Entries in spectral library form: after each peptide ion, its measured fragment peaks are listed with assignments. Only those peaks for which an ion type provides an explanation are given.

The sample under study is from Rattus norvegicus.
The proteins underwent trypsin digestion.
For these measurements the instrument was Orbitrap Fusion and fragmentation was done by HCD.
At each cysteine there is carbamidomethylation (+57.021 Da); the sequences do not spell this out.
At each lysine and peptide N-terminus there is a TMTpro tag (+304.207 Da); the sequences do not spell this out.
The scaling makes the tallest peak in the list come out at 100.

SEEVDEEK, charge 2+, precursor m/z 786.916
305.2143 43 intact tag
364.2504 11 a1+
392.2462 35 b1+
451.3197 60 y1+
493.2935 8 a2+
521.2883 35 b2+
580.3623 38 y2+
622.3364 21 a3+
650.3310 81 b3+
691.3947 18 y3-H2O+
709.4046 66 y3+
721.4058 11 a4+
749.4005 33 b4+
777.9094 13 precursor-H2O++
824.4312 39 y4+
864.4260 100 b5+
923.5010 21 y5+
965.4711 8 a6+
993.4682 28 b6+
1052.5447 9 y6+
1122.5107 32 b7+
1181.5876 11 y7+
Conf.: confident